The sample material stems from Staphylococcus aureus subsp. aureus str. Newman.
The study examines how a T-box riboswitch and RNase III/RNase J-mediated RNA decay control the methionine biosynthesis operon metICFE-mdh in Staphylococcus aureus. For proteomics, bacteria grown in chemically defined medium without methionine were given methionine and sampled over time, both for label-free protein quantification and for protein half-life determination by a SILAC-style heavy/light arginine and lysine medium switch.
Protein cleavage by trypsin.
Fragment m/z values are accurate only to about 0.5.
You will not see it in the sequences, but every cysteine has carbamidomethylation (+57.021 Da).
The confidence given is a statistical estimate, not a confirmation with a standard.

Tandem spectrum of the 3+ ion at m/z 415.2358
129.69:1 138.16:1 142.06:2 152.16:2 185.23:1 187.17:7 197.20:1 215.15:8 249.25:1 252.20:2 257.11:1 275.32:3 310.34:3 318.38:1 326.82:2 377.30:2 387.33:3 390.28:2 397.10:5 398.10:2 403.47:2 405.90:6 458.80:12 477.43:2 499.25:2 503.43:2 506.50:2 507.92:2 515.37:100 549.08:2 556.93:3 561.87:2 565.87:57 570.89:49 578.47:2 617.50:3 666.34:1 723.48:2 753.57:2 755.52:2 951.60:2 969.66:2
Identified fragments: {"y2 +KK": 275.32, "y3 +D": 390.28, "y6(2+) +SYI": 377.30, "y7(2+) +Y": 458.80, "y8(2+) +L": 515.37, "y9(2+) +T": 565.87, "b2 +LT": 215.15, "y8-H2O(2+)": 506.50, "y9-H2O(2+)": 556.93, "b3-H2O": 310.34, "a2": 187.17}
Leading candidate: LTLYSYIDKK
Match confidence: very high, 99%
Modifications: none | Mass error: -0.3 ppm | Share of listed intensity explained: 64% | From protein: Serine-aspartate repeat-containing protein E (sdrE, O86489) | Taxon: Staphylococcus aureus | Measured neutral mass: 1242.686 Da | Order not shown by the fragments: S5-I7